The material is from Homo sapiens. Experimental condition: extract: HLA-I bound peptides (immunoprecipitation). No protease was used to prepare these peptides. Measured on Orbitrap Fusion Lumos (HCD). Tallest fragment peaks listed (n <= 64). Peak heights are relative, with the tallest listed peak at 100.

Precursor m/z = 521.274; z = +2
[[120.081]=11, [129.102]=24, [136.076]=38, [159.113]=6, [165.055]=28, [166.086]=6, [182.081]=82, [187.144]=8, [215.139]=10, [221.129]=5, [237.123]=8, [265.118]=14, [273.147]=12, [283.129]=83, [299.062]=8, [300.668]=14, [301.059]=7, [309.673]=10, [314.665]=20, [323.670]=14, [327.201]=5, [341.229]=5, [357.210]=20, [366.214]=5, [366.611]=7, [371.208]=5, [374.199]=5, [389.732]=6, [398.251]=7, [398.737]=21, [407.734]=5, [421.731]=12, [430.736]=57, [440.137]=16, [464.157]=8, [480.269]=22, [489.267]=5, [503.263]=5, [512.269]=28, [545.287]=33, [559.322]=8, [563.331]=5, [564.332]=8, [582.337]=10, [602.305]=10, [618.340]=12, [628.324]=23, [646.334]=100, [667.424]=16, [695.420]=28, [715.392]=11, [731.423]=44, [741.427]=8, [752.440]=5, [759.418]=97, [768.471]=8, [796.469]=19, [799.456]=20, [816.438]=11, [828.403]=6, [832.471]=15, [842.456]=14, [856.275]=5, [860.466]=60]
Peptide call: RLAGM[Oxidation]TLTY - 99%
Mods: oxidation on M5
Molecular formula: C45H76N12O14S
Monoisotopic mass: 1040.5325 Da
Explained intensity: 69%
Bond coverage: 6 of 8
From protein: RNA-binding motif, single-stranded-interacting protein 1 (RBMS1, P29558)
Location: 251-259
Taxon: Homo sapiens
Neutral mass: 1040.533 Da
Order not fixed by the main ion series: R1-A3
Identified fragments:
136.076: Imm-Y
182.081: y1
187.144: int TL-CO
215.139: int TL
265.118: y2-H2O
273.147: b5^2
283.129: y2
314.665: b6-H2O^2
323.670: b6^2
341.229: b3
371.208: b7-H2O^2
398.251: b4
421.731: b8-H2O^2
430.736: b8^2
512.269: precursor-H2O^2
545.287: b5
582.337: b6-CH4SO
618.340: a6
628.324: b6-H2O
646.334: b6
695.420: b7-CH4SO
731.423: a7
759.418: b7
796.469: b8-CH4SO
832.471: a8
842.456: b8-H2O
860.466: b8